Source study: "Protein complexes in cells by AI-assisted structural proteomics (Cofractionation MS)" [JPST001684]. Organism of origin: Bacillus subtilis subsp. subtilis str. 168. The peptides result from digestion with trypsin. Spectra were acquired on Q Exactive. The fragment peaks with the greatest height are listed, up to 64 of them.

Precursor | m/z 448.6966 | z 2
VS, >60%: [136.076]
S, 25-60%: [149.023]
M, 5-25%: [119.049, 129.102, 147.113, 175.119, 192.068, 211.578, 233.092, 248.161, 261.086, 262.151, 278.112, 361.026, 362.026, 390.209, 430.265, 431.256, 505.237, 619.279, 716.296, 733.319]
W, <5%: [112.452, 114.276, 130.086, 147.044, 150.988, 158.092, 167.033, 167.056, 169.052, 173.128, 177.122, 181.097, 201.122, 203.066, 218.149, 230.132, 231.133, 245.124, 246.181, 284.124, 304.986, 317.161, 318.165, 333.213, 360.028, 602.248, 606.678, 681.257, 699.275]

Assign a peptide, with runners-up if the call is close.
{"YNNDTNR": "99%"}

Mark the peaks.
m/z 136.076: immonium Y
m/z 175.119: y(1)
m/z 619.279: y(5)
m/z 733.319: y(6)
m/z 390.209: y(3)
m/z 505.237: y(4)
m/z 716.296: y(6)-NH3
m/z 261.086: b(2)-NH3
m/z 278.112: b(2)
m/z 602.248: y(5)-NH3
m/z 158.092: y(1)-NH3

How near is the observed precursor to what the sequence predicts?
Calc. m/z 448.6965, error +0.3 ppm.

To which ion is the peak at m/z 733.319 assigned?
Ion: y(6). m/z: 733.319. Corresponds to the last 6 residues (NNDTNR), charge 1+.

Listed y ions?
y1, y3, y4, y5 and y6.

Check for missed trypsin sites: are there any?
It has none.